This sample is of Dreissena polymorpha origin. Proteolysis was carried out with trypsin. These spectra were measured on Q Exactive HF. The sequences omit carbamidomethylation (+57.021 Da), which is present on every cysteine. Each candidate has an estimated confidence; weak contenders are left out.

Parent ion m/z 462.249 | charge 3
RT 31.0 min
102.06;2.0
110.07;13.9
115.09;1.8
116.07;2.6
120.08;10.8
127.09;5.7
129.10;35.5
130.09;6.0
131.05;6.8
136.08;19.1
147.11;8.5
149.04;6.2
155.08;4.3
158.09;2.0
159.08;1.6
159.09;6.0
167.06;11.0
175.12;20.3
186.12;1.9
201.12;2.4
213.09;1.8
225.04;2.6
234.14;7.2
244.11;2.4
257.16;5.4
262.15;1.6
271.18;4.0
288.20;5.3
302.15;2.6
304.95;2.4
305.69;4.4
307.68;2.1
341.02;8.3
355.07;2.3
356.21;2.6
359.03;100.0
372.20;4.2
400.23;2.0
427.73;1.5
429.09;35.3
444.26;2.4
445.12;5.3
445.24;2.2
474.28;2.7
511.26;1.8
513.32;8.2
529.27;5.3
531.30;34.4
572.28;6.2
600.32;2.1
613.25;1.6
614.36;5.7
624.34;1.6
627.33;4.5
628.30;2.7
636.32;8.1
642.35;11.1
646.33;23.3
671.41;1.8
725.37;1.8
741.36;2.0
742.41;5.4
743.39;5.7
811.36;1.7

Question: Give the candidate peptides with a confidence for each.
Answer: LKRDEPN[Deamidated]GWIR [0.99]

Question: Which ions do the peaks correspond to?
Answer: 102.06 -> imm. E, 158.09 -> y1-NH3+, 159.09 -> imm. W, 175.12 -> y1+, 257.16 -> b4++, 271.18 -> y2-NH3+, 288.20 -> y2+, 372.20 -> y6++, 400.23 -> int. KRD, 427.73 -> b7++, 474.28 -> y3+, 513.32 -> b4+, 529.27 -> int. KRDE, 531.30 -> y4+, 572.28 -> y9++, 614.36 -> a5+, 624.34 -> b5-H2O+, 627.33 -> y10-H2O++, 636.32 -> y10++, 642.35 -> b5+, 646.33 -> y5+, 743.39 -> y6+